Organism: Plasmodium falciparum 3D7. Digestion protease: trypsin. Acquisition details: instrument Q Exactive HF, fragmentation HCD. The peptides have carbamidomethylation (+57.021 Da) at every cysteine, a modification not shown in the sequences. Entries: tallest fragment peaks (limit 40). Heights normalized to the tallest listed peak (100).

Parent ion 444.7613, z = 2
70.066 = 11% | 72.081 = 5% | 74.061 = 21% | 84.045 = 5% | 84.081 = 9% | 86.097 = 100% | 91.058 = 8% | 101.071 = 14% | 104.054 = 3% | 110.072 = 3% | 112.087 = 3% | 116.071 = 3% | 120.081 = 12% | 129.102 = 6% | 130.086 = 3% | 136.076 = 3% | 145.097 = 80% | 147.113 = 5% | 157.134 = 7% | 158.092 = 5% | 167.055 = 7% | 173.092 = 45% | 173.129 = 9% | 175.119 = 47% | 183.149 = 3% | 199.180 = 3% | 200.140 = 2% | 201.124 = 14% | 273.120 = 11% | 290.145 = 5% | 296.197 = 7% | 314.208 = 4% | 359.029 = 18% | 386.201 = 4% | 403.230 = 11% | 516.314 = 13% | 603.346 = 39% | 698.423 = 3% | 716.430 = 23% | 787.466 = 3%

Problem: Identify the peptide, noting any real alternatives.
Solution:
1. TALSLIDR (prob. 99%)

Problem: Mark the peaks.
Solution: 175.119 = y1, 290.145 = y2, 403.230 = y3, 516.314 = y4, 603.346 = y5, 716.430 = y6, 787.466 = y7, 173.092 = b2, 158.092 = y1-NH3, 273.120 = y2-NH3, 386.201 = y3-NH3, 698.423 = y6-H2O, 74.061 = a1, 145.097 = a2, 173.129 = LS-CO internal, 201.124 = LS internal, 296.197 = LSL-H2O internal, 314.208 = LSL internal, 86.097 = immonium L/I, 112.087 = immonium R-NH3

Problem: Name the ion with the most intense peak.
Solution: The m/z 86.097 peak is immonium L/I, meaning the immonium ion of leucine or isoleucine.

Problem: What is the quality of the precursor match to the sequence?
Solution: Calculated m/z: 444.7611; error: +0.5 ppm.

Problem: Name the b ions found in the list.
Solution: b2.